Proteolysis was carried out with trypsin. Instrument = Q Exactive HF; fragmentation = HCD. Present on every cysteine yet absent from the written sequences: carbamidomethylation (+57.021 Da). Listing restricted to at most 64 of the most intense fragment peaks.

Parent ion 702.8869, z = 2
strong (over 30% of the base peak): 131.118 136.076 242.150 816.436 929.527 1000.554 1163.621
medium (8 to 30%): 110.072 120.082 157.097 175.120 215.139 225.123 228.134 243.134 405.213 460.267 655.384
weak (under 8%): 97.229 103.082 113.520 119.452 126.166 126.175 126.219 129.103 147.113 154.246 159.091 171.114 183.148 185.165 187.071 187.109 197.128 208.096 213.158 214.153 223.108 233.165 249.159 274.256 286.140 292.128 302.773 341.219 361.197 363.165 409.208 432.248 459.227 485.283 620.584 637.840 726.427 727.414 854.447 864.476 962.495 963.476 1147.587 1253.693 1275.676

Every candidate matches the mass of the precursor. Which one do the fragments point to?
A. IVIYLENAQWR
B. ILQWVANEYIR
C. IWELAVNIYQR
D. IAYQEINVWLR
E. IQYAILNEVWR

Best fit: E

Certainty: high, 99%
Ion assignments:
175.120 y1 +R
361.197 y2 +W
460.267 y3 +V
816.436 y6 +LNE
929.527 y7 +I
1000.554 y8 +A
1163.621 y9 +Y
242.150 b2 +IQ
405.213 b3 +Y
225.123 b2-NH3
459.227 b4-NH3
214.153 a2
228.134 int. LN
292.128 int. QY
341.219 int. ILN
363.165 int. QYA
136.076 immonium Y
159.091 immonium W